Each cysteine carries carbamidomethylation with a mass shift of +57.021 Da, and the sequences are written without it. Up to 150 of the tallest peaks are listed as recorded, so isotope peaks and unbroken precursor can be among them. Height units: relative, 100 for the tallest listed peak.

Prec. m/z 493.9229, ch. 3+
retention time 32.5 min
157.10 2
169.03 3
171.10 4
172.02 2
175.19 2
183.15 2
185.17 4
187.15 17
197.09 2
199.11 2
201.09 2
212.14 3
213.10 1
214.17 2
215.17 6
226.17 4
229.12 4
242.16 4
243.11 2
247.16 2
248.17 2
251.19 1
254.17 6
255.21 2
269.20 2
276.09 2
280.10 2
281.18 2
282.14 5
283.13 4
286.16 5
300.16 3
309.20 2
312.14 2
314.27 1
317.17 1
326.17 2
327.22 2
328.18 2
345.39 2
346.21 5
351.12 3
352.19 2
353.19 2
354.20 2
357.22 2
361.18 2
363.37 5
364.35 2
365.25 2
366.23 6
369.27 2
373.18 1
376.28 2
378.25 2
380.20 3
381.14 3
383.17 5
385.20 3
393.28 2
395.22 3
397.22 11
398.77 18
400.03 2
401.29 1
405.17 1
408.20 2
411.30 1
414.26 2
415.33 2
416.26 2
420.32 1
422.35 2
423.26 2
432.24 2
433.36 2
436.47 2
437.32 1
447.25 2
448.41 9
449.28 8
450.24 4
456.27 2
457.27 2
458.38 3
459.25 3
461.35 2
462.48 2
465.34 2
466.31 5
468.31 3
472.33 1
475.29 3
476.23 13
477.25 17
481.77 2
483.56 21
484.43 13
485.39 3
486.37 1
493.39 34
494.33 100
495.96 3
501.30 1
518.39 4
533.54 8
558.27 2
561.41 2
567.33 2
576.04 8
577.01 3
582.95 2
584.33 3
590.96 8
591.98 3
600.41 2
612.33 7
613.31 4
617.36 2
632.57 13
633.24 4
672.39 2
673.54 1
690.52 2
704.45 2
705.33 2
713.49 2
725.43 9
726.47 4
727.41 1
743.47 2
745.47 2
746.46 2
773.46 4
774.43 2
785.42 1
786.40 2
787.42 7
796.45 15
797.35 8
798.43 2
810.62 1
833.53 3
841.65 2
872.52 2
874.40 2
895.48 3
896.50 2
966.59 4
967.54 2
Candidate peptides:
1) EGIDVAVALEHGNR	almost certain
PTMs: none
Formula: C62H102N20O22
Precursor error: -0.6 ppm
Bond coverage: 10 of 13
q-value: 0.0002
Fragment annotation: 175.19 y(1) | 346.21 y(3) | 612.33 y(5) | 725.43 y(6) | 796.45 y(7) | 398.77 y(7)++ | 895.48 y(8) | 448.41 y(8)++ | 966.59 y(9) | 483.56 y(9)++ | 533.54 y(10)++ | 590.96 y(11)++ | 187.15 b(2) | 300.16 b(3) | 378.25 b(8)++ | 466.31 y(4)-NH3 | 397.22 b(4)-H2O | 567.33 b(6)-H2O | 613.31 y(5) isotope | 726.47 y(6) isotope | 797.35 y(7) isotope | 896.50 y(8) isotope | 967.54 y(9) isotope

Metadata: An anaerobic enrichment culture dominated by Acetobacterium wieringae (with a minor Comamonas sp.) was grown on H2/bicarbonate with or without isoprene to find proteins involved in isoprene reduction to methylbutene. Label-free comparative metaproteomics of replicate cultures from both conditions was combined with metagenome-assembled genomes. Conditions of this sample: organism: enrichment culture (Acetobacterium wieringae and Comamonas sp.); material: cells; medium: H2/bicarbonate minimal medium; treatment: isoprene; time: 10 days. The proteins were cleaved with trypsin. Precursors were fragmented using HCD; instrument: Orbitrap Fusion Lumos. Fragment masses are of low resolution, good to about 0.5 m/z.